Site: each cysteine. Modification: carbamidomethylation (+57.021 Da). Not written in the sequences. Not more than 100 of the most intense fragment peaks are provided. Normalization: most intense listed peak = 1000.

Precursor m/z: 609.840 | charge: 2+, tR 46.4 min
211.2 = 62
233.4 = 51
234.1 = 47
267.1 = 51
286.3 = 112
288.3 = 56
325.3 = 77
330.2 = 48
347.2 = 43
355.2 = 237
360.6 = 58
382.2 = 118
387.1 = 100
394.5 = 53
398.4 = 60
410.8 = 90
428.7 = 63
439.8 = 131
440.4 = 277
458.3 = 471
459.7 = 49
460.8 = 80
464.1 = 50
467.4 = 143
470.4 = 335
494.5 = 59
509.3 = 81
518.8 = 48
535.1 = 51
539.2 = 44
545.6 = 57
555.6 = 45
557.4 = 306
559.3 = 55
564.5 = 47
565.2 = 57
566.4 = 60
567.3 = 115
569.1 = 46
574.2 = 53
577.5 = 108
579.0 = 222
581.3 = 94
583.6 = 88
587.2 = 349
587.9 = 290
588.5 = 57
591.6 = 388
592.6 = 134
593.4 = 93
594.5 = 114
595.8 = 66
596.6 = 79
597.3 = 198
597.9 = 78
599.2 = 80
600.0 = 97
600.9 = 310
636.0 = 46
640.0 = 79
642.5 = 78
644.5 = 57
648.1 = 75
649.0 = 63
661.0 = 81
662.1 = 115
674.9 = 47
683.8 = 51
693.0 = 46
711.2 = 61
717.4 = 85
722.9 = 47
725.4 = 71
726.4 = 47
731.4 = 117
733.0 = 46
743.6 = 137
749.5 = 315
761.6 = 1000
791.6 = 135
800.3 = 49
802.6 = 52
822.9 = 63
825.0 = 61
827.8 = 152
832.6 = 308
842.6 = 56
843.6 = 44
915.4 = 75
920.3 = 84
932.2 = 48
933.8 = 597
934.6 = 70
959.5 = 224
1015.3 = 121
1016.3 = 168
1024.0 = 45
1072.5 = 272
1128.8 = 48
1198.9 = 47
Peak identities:
  470.4 y4
  557.4 y5 +S
  761.6 y7 +FG
  832.6 y8 +A
  933.8 y9 +T
  467.4 y9++
  286.3 b3 +DGI
  458.3 b5 +TA
  749.5 b8 +FGS
  959.5 b10 +PI
  1072.5 b11 +I
  597.3 y6-NH3
  731.4 b8-H2O
  600.9 parent-H2O++
  934.6 y9 iso1
Candidate peptides:
1. DGITAFGSPIIK	firm
Chemical formula: C56H91N13O17 | Calculated monoisotopic mass: 1217.6656 Da | Share of listed intensity explained: 39% | Backbone bonds with an ion: 7 of 11 | Neutral mass: 1217.665 Da

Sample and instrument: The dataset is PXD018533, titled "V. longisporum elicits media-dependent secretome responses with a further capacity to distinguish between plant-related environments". The sample comes from Verticillium longisporum. The sample: strain: Vl43; material: culture supernatant (exoproteome); medium: simulated xylem medium; time: 4 days in test medium after 4 days pre-culture. The proteins underwent trypsin digestion. Setup: LTQ Orbitrap Velos, CID. Fragments were measured at unit resolution, so match them within 0.5 m/z.